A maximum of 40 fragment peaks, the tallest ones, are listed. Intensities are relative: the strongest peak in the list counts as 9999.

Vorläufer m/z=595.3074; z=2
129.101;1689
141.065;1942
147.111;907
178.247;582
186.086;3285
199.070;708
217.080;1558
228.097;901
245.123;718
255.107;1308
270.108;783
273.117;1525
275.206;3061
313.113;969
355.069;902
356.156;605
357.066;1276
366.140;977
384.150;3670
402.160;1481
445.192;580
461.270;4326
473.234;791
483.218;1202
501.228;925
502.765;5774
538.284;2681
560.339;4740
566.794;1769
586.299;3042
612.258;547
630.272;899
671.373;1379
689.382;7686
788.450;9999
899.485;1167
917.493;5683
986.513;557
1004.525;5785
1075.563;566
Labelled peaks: y1-H2O at 129.101; y1 at 147.111; b3 at 186.086; internal SE-H2O at 199.070; internal SE at 217.080; a4 at 245.123; b4-H2O at 255.107; b4 at 273.117; y2 at 275.206; b5-H2O at 384.150; b5 at 402.160; internal SEVE at 445.192; y4 at 461.270; a6 at 473.234; b6-H2O at 483.218; b6 at 501.228; y9++ at 502.765; y10++ at 538.284; y5 at 560.339; y11++ at 566.794; p-H2O++ at 586.299; b7-H2O at 612.258; b7 at 630.272; y6-H2O at 671.373; y6 at 689.382; y7 at 788.450; y8-H2O at 899.485; y8 at 917.493; y9-H2O at 986.513; y9 at 1004.525; y10 at 1075.563
Interpretation: GGASEVEVGEKK
Conf.: 99%
Modified residues: none
Calculated monoisotopic mass: 1188.5986 Da
Mass error: +1.4 ppm
Share of listed intensity explained: 90%
Observed mass: 1188.600 Da
Cleavage: one end was not made by the enzyme
Stretches of unproven order: G9-E10

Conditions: Conditions of this sample: organism: Saccharomyces cerevisiae. The proteins had been digested by trypsin. Precursor fragmentation: HCD.